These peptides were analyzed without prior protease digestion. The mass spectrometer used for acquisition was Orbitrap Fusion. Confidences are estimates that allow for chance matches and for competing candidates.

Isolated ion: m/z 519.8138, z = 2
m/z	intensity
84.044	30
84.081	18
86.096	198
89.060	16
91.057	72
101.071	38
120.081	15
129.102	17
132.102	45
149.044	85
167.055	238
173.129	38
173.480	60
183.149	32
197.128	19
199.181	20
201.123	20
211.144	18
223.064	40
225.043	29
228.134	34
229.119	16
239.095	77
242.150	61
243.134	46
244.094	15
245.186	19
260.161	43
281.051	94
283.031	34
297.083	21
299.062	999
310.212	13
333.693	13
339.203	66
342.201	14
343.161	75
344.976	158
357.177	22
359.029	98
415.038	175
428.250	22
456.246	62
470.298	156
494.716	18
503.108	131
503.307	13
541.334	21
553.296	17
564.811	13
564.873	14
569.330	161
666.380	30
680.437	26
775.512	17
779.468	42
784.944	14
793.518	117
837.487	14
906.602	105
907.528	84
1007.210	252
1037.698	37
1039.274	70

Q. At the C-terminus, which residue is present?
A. The residue is leucine or isoleucine (L/I).

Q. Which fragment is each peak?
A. y1 132.10; y2 260.16; y4 470.30; b2 228.13; b3 343.16; b4 456.25; b5 569.33; b6 666.38; b7 779.47; b8 907.53; y2-H2O 242.15; y2-NH3 243.13; a4 428.25; a5 541.33; int(PIQ) 339.20; int(DII) 342.20; int(QDI) 357.18; imm. Q-NH3 84.04; imm. L/I 86.10; imm. Q 101.07

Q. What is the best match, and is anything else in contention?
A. VQDIIPIQL
Conf.: 99%

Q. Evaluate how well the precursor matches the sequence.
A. That is an error of +0.9 ppm, since the calculated m/z is 519.8133.

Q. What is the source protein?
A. Rho GTPase-activating protein 35 (ARHGAP35, Q9NRY4), residues 877 to 885.

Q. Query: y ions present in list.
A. y1, y2 and y4.

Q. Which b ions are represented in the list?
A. b2, b3, b4, b5, b6, b7 and b8.